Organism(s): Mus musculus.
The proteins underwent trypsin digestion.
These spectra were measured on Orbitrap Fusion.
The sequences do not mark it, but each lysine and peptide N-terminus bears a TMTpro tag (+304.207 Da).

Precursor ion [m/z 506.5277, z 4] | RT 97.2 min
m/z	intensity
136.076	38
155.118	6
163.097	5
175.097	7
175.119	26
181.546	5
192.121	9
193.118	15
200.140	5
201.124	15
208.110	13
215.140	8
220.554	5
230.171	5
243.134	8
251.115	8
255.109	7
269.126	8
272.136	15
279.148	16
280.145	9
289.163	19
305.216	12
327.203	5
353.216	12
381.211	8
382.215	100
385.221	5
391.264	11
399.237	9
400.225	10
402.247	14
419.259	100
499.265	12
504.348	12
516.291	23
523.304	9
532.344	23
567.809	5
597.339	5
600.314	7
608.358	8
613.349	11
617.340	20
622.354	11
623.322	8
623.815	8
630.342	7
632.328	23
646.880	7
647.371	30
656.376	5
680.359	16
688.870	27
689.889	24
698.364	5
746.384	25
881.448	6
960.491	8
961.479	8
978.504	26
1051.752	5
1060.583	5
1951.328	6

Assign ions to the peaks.
136.076 = Y immonium; 175.119 = y1; 215.140 = internal IE-CO; 243.134 = internal IE; 272.136 = y2-NH3; 289.163 = y2; 305.216 = cleaved tag; 385.221 = y3-NH3; 391.264 = a1; 399.237 = internal IER; 402.247 = y3; 419.259 = b1; 499.265 = y4-NH3; 504.348 = a2; 516.291 = y4; 523.304 = b6(2+); 532.344 = b2; 567.809 = y9(2+); 600.314 = y5-NH3; 613.349 = b8-H2O(2+); 617.340 = y5; 622.354 = b8(2+); 623.322 = y10-H2O(2+); 623.815 = y10-NH3(2+); 630.342 = b3-NH3; 632.328 = y10(2+); 647.371 = b3; 680.359 = y11-NH3(2+); 688.870 = y11(2+); 746.384 = y12(2+); 881.448 = y7; 960.491 = y8-H2O; 961.479 = y8-NH3; 978.504 = y8

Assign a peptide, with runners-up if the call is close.
NLDIERPTYTNLNR
Probability correct: 0.99

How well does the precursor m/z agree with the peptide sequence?
The calculated m/z is 506.5277, so the error is -0.1 ppm.

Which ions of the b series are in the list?
b1, b2, b3, b6 and b8.